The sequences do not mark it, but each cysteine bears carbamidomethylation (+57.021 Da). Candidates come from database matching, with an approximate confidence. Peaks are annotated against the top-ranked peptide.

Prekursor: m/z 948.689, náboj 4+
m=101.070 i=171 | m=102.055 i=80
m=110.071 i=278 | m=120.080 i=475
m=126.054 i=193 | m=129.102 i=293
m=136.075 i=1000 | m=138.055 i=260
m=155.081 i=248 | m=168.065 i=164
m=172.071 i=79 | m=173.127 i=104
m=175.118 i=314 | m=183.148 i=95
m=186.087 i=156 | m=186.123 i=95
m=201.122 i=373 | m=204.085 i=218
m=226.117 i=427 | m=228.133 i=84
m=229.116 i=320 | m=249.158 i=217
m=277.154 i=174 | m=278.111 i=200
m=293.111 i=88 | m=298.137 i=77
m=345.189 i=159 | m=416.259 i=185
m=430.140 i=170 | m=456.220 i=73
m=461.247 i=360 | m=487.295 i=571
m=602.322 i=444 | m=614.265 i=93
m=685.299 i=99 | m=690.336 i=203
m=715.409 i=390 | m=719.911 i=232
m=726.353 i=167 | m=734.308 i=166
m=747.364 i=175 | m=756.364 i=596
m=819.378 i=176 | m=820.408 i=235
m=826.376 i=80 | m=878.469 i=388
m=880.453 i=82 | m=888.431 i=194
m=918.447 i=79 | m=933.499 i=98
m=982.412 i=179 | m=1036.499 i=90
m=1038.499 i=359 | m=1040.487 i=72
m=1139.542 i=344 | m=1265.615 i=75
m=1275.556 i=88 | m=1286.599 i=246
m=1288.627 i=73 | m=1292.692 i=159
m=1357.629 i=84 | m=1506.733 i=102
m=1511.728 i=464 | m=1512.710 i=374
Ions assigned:
101.070  immonium Q
102.055  immonium E
120.080  immonium F
136.075  immonium Y
155.081  int. PG
172.071  int. NG
173.127  int. SI-CO
175.118  y1
186.087  int. GQ
201.122  int. SI
226.117  int. QP
228.133  int. QV
229.116  int. VE
249.158  a2
277.154  b2
278.111  int. YN
293.111  int. YE
416.259  y4
487.295  y5
602.322  y6
690.336  b6
715.409  y7
747.364  y14-H2O++
756.364  y14++
819.378  b7
878.469  y8
918.447  b8
1038.499  y9
1139.542  y10
1275.556  b12
1286.599  y11
1357.629  y12
1511.728  y14
Leading candidate: IYEGQVEVNGGEYNVESIDGQPGAFTCYLDAGLAR, probability 90%
Chemical formula: C165H247N43O58S | Calculated mass: 3790.7421 Da | Cleavages seen: 16 of 34 | Source protein: Large ribosomal subunit protein uL18 (Rpl5, P47962) | Taxon: Mus musculus | Neutral mass: 3790.727 Da | Stretches of unproven order: I1-Y2, E3-V6, N9-E12, Y13-Q21, P22-G23, G32-A34

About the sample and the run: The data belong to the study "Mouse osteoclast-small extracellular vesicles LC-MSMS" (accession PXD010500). The specimen is from Mus musculus. Serial centrifugation of culture supernatant, 100,000 g pellet; NP-40 lysis, DTT/iodoacetamide, two-step trypsin digestion; C18 nanoLC 220 min gradient, Q Exactive data-dependent top15 HCD. Conditions of this sample: strain: RAW264.7; material: small extracellular vesicles from maturing osteoclasts; treatment: RANKL 100 ng/mL and M-CSF 10 ng/mL; medium: alpha-MEM with 10% FBS; extract: 100,000 g pellet, tryptic digest. The protein sample was treated with trypsin for digestion. Note that the instrument was Q Exactive.